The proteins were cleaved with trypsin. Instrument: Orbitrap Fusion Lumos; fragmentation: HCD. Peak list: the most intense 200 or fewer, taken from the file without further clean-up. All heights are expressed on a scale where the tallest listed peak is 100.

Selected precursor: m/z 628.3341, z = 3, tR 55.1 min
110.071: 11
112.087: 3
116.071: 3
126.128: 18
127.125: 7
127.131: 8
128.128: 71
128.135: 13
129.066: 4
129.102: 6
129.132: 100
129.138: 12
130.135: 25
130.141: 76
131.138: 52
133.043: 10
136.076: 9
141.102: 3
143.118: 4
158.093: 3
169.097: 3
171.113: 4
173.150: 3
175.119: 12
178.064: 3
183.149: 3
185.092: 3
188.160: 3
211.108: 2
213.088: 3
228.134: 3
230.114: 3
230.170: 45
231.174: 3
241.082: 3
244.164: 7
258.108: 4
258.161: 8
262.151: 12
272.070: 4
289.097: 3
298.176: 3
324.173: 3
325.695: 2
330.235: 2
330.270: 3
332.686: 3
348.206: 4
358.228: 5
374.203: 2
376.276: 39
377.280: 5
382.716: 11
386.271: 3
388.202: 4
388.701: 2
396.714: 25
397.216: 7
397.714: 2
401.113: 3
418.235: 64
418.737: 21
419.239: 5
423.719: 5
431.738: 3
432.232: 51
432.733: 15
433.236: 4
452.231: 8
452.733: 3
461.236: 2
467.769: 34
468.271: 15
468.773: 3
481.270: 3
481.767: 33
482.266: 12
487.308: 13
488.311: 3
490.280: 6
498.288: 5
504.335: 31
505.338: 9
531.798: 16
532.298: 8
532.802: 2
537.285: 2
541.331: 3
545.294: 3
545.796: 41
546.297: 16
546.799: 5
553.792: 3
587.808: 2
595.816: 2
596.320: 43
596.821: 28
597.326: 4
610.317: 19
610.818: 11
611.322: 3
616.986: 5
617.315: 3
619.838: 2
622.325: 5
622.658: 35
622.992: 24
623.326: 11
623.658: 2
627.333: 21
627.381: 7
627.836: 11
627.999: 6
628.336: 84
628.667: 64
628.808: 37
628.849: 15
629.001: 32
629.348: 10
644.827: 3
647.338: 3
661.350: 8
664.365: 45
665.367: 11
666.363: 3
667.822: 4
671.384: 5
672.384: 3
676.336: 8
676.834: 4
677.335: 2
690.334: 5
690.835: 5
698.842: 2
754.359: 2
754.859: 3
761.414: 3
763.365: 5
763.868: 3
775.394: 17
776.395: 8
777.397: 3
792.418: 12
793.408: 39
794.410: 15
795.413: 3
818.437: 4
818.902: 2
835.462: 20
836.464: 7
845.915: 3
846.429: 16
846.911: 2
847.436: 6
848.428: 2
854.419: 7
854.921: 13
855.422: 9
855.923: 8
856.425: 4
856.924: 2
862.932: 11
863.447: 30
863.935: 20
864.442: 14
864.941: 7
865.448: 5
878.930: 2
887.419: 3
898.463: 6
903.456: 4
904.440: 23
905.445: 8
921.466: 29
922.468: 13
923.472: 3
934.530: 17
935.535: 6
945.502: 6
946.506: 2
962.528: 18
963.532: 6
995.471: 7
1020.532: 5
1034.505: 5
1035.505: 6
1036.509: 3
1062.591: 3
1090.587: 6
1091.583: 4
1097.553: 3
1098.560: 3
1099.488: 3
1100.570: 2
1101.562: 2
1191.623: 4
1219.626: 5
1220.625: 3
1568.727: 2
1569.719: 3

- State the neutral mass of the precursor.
  1881.980 Da; that is (m/z − 1.00728) times 3.

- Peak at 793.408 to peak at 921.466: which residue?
  The peaks are 128.058 apart, matching glutamine (Q) with residue mass 128.059.

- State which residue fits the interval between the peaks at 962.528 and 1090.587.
  A residue mass of 128.059, that of glutamine (Q), matches the observed gap of 128.059.

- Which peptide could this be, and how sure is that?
  1) (+229.16)-REYNAVQEC(+57.02)QK(+229.16) 0.99

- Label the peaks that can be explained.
  129.132 tag reporter, 628.336 prec³⁺, 130.141 tag reporter, 128.128 tag reporter, 628.667 prec³⁺ 13C, 131.138 tag reporter, 432.232 b5²⁺, 664.365 y3, 230.170 tag ion, 545.796 b7²⁺, 376.276 y1, 793.408 y4, 622.658 prec-NH3³⁺, 481.767 b6²⁺, 629.001 prec³⁺ 13C2, 504.335 y2, 921.466 y5, 396.714 b4²⁺, 130.135 tag reporter, 622.992 prec-NH3³⁺ 13C, 904.440 y5-NH3, 610.317 b8²⁺, 126.128 tag reporter, 962.528 b6, 775.394 b4-NH3, 934.530 a6, 546.297 b7²⁺ 13C, 846.429 b5-NH3, 432.733 b5²⁺ 13C, 794.410 y4 13C, 128.135 tag reporter, 922.468 y5 13C, 129.138 tag reporter, 792.418 b4, 482.266 b6²⁺ 13C, 623.326 prec-NH3³⁺ 13C2, 665.367 y3 13C, 610.818 b8²⁺ 13C, 133.043 Imm-C(cam), 136.076 Imm-Y, 505.338 y2 13C, 258.161 b2²⁺, 127.131 tag reporter, 905.445 y5-NH3 13C, 452.231 y5-H2O²⁺, 676.336 y9-NH3²⁺, 776.395 b4-NH3 13C, 661.350 b3-NH3, 127.125 tag reporter, 397.216 b4²⁺ 13C, 945.502 b6-NH3, 963.532 b6 13C, 935.535 a6 13C, 1090.587 b7, 847.436 b5-NH3 13C, 377.280 y1 13C, 1020.532 y6, 690.334 b9²⁺, 423.719 b5-NH3²⁺, 1219.626 b8, 498.288 b2-NH3, 690.835 b9²⁺ 13C, 622.325 prec-H2O³⁺, 546.799 b7²⁺ 13C2, 258.108 int QE, 143.118 int AV-CO, 676.834 y9-NH3²⁺ 13C, 388.202 b4-NH3²⁺, 1091.583 b7 13C, 433.236 b5²⁺ 13C2, 1191.623 a8, 171.113 int AV, 903.456 y5-H2O, 230.114 int QE-CO, 795.413 y4 13C2, 647.338 y3-NH3, 228.134 int VQ, 386.271 b1, 332.686 y3²⁺, 112.087 Imm-R-NH3, 452.733 y5-H2O²⁺ 13C, 1062.591 a7, 1220.625 b8 13C, 611.322 b8²⁺ 13C2, 754.859 b10²⁺ 13C, 923.472 y5 13C2, 777.397 b4-NH3 13C2, 324.173 y3-NH3²⁺, 666.363 y3 13C2, 289.097 int C(+57.02)Q, 231.174 tag ion 13C, 623.658 prec-NH3³⁺ 13C3, 848.428 b5-NH3 13C2, 388.701 b4-NH3²⁺ 13C, 461.236 y5²⁺, 754.359 b10²⁺, 946.506 b6-NH3 13C, 537.285 b7-NH3²⁺, 397.714 b4²⁺ 13C2, 677.335 y9-NH3²⁺ 13C2

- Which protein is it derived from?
  Small ribosomal subunit protein uS2 (rpsB, Q31K59), residues 168 to 178; it is shared, with other genes numbering 1.

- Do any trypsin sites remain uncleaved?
  The chain stayed uncut after R1, which makes 1.

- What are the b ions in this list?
  b1, b2, b4, b5, b6, b7, b8, b9 and b10.